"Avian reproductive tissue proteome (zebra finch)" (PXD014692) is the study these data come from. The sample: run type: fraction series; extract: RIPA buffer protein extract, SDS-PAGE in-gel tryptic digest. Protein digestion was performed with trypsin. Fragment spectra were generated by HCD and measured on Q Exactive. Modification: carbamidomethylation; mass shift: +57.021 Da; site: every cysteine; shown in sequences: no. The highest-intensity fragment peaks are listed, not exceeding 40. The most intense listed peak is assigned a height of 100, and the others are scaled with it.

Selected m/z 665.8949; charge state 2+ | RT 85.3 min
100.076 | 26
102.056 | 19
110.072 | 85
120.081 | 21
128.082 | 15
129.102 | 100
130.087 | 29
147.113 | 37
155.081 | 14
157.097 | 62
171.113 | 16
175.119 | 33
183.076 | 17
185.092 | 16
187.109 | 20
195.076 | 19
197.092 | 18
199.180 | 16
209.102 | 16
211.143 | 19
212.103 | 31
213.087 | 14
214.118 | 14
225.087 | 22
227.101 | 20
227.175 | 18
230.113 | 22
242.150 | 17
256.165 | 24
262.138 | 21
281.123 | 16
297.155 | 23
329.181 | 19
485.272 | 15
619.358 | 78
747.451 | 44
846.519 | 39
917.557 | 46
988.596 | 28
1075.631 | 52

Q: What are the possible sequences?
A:
  GVVSAAVKPIFSR [secure, 99%]

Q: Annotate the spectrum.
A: 175.12 = y1; 619.36 = y5; 747.45 = y6; 846.52 = y7; 917.56 = y8; 988.60 = y9; 1075.63 = y10; 157.10 = b2; 256.17 = b3; 485.27 = b6; 129.10 = a2; 171.11 = AV internal; 187.11 = VS internal; 211.14 = PI internal; 212.10 = SAA-H2O internal; 230.11 = SAA internal; 242.15 = AAV internal; 329.18 = VSAA internal; 120.08 = immonium F

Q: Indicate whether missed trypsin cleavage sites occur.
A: None were missed.